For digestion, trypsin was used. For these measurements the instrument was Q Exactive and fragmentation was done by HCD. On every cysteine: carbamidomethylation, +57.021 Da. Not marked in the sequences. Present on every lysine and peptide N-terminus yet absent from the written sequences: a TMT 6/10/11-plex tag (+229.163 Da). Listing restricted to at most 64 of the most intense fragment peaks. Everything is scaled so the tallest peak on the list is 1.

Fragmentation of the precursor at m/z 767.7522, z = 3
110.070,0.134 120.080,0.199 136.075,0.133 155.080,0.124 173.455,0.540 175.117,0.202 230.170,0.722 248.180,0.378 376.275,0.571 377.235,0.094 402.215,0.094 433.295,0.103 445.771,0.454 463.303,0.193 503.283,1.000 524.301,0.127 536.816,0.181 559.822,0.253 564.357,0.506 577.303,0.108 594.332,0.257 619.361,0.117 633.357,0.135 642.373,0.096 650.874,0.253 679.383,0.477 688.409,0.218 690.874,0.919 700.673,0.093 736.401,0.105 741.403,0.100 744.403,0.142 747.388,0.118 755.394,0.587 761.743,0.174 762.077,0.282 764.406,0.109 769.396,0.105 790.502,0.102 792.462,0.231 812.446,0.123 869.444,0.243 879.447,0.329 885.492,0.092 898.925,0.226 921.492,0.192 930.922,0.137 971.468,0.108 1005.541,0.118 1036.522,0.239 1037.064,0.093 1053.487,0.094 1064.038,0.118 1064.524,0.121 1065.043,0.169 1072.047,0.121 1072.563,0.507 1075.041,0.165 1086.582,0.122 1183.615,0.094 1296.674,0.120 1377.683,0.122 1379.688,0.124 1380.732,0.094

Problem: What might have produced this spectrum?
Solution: SKTDDLFDELDTSK
Posterior probability: 99%

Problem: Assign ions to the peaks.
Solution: 120.080 F immonium, 230.170 whole tag, 376.275 y1, 445.771 b4^2+, 463.303 y2, 503.283 b5^2+, 559.822 b6^2+, 564.357 y3, 633.357 b7^2+, 679.383 y4, 690.874 b8^2+, 755.394 b9^2+, 761.743 precursor-18^3+, 762.077 precursor-17^3+, 792.462 y5, 869.444 b11^2+, 921.492 y6, 1005.541 b5, 1036.522 y7, 1183.615 y8, 1296.674 y9, 1380.732 b8

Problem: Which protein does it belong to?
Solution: DNA topoisomerase 1 alpha (TOP1A, P30181), residues 705 to 718 (not unique: other genes encoding it, 10).

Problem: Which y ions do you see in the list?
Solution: y1, y2, y3, y4, y5, y6, y7, y8 and y9.

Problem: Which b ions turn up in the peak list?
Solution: b4, b5, b6, b7, b8, b9 and b11.